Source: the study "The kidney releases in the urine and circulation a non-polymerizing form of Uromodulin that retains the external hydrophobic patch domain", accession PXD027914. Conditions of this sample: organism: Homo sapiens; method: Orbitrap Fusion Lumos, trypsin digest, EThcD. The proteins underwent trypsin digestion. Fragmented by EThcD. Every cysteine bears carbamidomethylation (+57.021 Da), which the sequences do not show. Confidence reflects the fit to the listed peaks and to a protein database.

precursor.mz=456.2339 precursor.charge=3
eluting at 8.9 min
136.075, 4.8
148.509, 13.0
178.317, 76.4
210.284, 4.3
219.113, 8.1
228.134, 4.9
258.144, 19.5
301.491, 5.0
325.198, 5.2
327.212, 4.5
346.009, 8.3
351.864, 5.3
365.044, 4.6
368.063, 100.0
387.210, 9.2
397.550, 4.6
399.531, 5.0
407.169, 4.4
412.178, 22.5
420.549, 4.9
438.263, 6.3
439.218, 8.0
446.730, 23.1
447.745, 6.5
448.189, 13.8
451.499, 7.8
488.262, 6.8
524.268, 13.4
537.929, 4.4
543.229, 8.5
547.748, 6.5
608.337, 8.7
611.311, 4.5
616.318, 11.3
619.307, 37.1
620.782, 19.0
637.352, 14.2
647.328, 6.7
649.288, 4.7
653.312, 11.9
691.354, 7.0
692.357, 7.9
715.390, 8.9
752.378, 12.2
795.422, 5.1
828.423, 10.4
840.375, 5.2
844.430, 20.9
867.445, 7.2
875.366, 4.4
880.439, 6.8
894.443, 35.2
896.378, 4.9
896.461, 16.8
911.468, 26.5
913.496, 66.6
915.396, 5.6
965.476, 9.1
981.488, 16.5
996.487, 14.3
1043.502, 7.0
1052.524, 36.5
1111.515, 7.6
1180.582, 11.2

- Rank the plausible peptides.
  1. GLHYQVEHAQGK (prob. 99%)

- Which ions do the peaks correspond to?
  136.075 = immonium Y; 325.198 = c3; 387.210 = z4; 399.531 = y10(3+); 488.262 = c4; 524.268 = z5; 616.318 = c5; 619.307 = c11(2+); 647.328 = z11(2+); 653.312 = z6; 715.390 = c6; 752.378 = z7; 844.430 = c7; 880.439 = z8; 896.461 = y8; 981.488 = c8; 1043.502 = z9; 1052.524 = c9; 1180.582 = c10